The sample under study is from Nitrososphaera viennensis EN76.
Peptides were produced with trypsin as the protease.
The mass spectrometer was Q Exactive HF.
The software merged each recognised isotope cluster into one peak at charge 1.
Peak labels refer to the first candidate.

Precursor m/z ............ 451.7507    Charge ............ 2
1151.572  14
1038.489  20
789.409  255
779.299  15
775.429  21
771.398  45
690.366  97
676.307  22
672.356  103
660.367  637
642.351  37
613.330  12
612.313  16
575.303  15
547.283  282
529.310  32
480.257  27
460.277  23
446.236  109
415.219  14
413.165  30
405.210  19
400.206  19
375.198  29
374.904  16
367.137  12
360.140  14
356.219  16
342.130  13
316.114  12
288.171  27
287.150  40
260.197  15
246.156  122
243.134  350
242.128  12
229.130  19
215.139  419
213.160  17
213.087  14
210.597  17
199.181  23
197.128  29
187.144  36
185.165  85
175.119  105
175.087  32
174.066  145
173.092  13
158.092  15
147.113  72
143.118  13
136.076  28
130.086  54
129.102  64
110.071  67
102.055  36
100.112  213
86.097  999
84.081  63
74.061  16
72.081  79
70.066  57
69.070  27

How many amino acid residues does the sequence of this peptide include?
8 residues long.

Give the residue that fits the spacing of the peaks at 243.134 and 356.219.
The spacing comes out at 113.085. That corresponds to leucine or isoleucine (L/I), residue mass 113.084.

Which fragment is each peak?
y1 at 175.119; y2 at 246.156; y3 at 375.198; y4 at 446.236; y5 at 547.283; y6 at 660.367; y7 at 789.409; b2 at 243.134; b3 at 356.219; y1-17 at 158.092; y2-17 at 229.130; y6-18 at 642.351; y7-18 at 771.398; a2 at 215.139; internal TA at 173.092; internal ELTA at 415.219; immonium T at 74.061; immonium L/I at 86.097; immonium E at 102.055

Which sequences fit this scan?
  IELTAEAR	high

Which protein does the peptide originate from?
histidine kinase (NVIE_026350, A0A060HK76), residues 686 to 693.

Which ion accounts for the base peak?
That's immonium L/I at m/z 86.097, in other words the immonium ion of leucine or isoleucine.

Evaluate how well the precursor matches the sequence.
Calculation gives m/z 451.7507, hence an error of -0.1 ppm.

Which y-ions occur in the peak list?
y1, y2, y3, y4, y5, y6 and y7.